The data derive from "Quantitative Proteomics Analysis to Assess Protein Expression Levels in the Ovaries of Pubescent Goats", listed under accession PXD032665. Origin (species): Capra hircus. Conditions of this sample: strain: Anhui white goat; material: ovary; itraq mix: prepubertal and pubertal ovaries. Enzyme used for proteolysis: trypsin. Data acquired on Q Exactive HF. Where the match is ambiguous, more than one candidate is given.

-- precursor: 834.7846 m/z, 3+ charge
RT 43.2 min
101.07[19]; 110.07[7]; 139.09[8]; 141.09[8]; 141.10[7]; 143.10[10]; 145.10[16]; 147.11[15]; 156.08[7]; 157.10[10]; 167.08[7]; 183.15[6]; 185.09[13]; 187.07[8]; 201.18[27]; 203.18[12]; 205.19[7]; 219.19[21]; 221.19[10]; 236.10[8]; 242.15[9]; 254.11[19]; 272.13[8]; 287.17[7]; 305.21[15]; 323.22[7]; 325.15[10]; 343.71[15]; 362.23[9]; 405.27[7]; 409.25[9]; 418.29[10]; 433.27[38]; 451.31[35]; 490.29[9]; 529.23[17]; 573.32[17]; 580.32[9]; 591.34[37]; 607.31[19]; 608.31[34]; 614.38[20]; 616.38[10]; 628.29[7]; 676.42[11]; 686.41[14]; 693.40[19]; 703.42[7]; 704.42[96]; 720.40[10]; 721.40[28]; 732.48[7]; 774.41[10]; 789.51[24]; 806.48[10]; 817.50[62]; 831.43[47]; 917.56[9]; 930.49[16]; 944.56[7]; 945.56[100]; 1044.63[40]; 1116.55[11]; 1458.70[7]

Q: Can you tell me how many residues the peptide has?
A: A total of 18 residues.

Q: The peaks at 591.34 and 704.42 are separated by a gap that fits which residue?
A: The spacing comes out at 113.08. That corresponds to leucine or isoleucine (L/I), residue mass 113.08.

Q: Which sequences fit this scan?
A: (+304.21)-QGTLIQVPSSAGEVGC(+57.02)YK(+304.21)
ID confidence: secure

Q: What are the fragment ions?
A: [(101.07, "Imm-Q"), (157.10, "internal VG"), (167.08, "internal PS-H2O"), (185.09, "internal PS"), (187.07, "internal GE"), (242.15, "internal IQ"), (305.21, "whole tag"), (405.27, "a1"), (433.27, "b1"), (451.31, "y1"), (490.29, "b2"), (573.32, "b3-H2O"), (591.34, "b3"), (614.38, "y2"), (676.42, "a4"), (686.41, "b4-H2O"), (704.42, "b4"), (774.41, "y3"), (789.51, "a5"), (817.50, "b5"), (831.43, "y4"), (917.56, "a6"), (930.49, "y5"), (945.56, "b6"), (1044.63, "b7"), (1116.55, "y7"), (1458.70, "y11")]

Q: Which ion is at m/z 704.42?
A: The signal at m/z 704.42 is annotated b4: the first 4 residues (QGTL), charge 1+.

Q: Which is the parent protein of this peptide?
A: Reversion-inducing cysteine-rich protein with Kazal motifs (A0A8C2PBG7), residues 539 to 556; the same sequence is also encoded elsewhere (other genes: 3).